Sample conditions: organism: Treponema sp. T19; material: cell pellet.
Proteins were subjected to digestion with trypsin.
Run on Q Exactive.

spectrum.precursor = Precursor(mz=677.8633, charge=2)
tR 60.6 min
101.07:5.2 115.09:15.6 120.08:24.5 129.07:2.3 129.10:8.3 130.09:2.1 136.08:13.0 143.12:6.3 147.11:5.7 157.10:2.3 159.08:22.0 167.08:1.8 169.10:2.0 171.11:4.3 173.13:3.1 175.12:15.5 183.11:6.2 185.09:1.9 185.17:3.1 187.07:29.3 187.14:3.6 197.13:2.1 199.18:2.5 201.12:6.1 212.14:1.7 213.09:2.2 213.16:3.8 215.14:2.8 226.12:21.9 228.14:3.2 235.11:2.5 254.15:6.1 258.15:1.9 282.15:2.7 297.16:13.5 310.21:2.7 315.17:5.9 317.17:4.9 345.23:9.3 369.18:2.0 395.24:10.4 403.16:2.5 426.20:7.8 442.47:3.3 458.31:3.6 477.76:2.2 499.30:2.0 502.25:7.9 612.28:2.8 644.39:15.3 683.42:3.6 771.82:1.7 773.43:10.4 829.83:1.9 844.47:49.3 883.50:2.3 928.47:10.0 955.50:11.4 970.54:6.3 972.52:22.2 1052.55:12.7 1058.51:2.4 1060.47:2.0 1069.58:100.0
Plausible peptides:
1. DAVPQAEWIGLR - 0.99
Modified residues: none | Explained intensity: 65% | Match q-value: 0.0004
Ion assignments: 101.07 = Imm-Q, 143.12 = internal AV-CO, 159.08 = a2, 171.11 = internal AV, 175.12 = y1, 187.07 = b2, 197.13 = internal VP, 226.12 = internal PQ, 258.15 = a3, 297.16 = internal PQA, 345.23 = y3, 426.20 = internal PQAE, 458.31 = y4, 477.76 = y8-H2O++, 612.28 = internal PQAEW, 644.39 = y5, 773.43 = y6, 844.47 = y7, 955.50 = y8-NH3, 972.52 = y8, 1052.55 = y9-NH3, 1069.58 = y9